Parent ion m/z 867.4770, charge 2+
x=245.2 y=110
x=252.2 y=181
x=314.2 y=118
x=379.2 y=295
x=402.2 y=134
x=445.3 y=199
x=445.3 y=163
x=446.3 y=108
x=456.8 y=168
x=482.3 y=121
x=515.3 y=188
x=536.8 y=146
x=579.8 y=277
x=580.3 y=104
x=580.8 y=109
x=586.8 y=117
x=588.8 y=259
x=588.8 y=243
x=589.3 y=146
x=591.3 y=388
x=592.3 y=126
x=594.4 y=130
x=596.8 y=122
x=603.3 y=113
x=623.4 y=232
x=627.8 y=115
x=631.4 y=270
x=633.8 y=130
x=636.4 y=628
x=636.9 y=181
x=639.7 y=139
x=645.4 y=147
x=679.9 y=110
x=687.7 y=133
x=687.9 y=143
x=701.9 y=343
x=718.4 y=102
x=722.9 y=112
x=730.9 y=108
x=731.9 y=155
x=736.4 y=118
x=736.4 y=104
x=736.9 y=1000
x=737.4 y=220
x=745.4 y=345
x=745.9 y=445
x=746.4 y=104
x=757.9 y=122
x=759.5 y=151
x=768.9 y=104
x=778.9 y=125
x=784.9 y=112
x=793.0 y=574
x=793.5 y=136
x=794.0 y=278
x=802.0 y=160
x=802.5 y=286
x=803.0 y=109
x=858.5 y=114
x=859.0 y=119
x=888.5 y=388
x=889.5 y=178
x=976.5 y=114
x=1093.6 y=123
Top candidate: IHQPDPTVSNSLLSLL - 99%
Precursor error: +2.0 ppm | Intensity explained: 23% | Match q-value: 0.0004 | Taxon: Saccharomyces cerevisiae | Peptide ends: one end was not made by the enzyme | Order taken from the database: I1-Q3, P4-D5, P6-V8, S11-L12
Ions assigned:
  245.2 y2+
  314.2 y3-H2O+
  379.2 b3+
  445.3 y4+
  591.3 b5+
  592.3 b5+ 13C
  645.4 y6+
  701.9 b13++
  745.4 b14++
  759.5 y7+
  858.5 precursor-H2O++
  888.5 b8+
  889.5 b8+ 13C

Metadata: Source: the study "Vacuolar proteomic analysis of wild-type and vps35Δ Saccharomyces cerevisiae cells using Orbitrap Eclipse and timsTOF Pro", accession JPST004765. The sample material stems from Saccharomyces cerevisiae. Label-free proteomics of vacuoles isolated from wild-type and vps35Δ (retromer-deficient) Saccharomyces cerevisiae BY4741 cells harvested at stationary phase. The aim is to identify retromer cargoes that accumulate on vacuoles when retromer fails and that promote vacuolar membrane curvature linked to lipid droplet degradation. Experimental condition: strain: BY4741; material: isolated vacuoles; genotype: wild type; time: stationary phase. Protein digestion was performed with trypsin. Fragment tolerance: 0.5 m/z.